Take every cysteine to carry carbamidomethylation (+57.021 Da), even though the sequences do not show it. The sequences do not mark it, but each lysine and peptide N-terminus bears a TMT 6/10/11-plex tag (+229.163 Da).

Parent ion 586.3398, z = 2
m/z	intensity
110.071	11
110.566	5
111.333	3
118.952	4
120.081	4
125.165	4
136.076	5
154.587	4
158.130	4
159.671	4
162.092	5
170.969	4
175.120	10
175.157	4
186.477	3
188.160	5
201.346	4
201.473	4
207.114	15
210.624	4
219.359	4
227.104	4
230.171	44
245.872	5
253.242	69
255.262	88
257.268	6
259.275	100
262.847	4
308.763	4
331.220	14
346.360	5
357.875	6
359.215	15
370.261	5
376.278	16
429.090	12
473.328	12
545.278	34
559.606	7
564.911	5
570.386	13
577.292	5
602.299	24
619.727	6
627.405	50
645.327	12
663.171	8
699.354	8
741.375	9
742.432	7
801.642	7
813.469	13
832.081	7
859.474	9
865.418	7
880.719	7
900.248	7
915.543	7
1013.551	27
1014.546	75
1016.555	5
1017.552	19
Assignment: EADGPPK
Assignment confidence: 0.99
Modifications: only the fixed ones
Error: +0.0 ppm
Matched intensity: 28%
Bond coverage: 6 of 6
Protein: WAPL domain-containing protein (MGAL_10B043489, A0A8B6F3G6)
Organism: Mytilus galloprovincialis
Order taken from the database: none
Identified fragments: y1 = 376.28; y2 = 473.33; y3 = 570.39; y4 = 627.41; y5 = 742.43; y6 = 813.47; b1 = 359.22; b3 = 545.28; b4 = 602.30; b5 = 699.35; a1 = 331.22; tag ion = 230.17

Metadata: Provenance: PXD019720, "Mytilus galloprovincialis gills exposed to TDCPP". The biological source of the sample is Mytilus galloprovincialis. Experimental condition: run type: fraction series; material: gills; mixed conditions: control, solvent control (acetone) and TDCPP 10 µg/L at 7 and 28 days; extract: high pH reversed-phase peptide fraction; fraction: fraction 1. Proteolysis: trypsin. The instrument used was LTQ Orbitrap Elite.